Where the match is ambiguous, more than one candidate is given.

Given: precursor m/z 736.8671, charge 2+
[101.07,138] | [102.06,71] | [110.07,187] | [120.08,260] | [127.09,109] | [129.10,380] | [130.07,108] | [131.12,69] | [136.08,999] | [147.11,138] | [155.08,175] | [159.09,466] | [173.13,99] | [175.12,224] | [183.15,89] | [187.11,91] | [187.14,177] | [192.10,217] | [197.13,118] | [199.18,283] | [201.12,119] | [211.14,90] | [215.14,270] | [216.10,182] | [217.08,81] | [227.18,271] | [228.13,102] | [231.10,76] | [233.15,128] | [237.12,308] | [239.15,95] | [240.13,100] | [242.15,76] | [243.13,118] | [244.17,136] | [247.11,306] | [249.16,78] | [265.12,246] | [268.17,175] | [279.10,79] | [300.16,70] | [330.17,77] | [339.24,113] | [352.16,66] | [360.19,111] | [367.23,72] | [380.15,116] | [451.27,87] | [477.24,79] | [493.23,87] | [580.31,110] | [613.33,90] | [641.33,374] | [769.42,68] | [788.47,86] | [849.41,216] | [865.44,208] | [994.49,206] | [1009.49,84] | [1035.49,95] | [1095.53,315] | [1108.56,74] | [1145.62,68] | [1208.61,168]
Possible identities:
1. YTLTEEGVEYLR - almost certain, 99%
Molecular formula: C66H101N15O23 | Error: +0.1 ppm | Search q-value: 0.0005
Ions assigned:
mz,ion
136.08,immonium Y
1095.53,y9
237.12,a2
247.11,b2-H2O
265.12,b2
175.12,y1
865.44,y7
994.49,y8
1208.61,y10
360.19,b3-H2O
580.31,y4
451.27,y3
102.06,immonium E

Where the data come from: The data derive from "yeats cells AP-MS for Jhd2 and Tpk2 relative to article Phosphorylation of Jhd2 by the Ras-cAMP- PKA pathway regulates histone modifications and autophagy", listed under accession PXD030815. The sample under study is from Saccharomyces cerevisiae. Sample details: material: affinity-purified protein complexes from cell lysate; medium: YPD rich medium; time: grown to OD600 1.0; extract: anti-FLAG or IgG bead affinity purification, on-bead trypsin digest. Digested with trypsin. The instrument in this experiment was Q Exactive HF; ions were fragmented by HCD.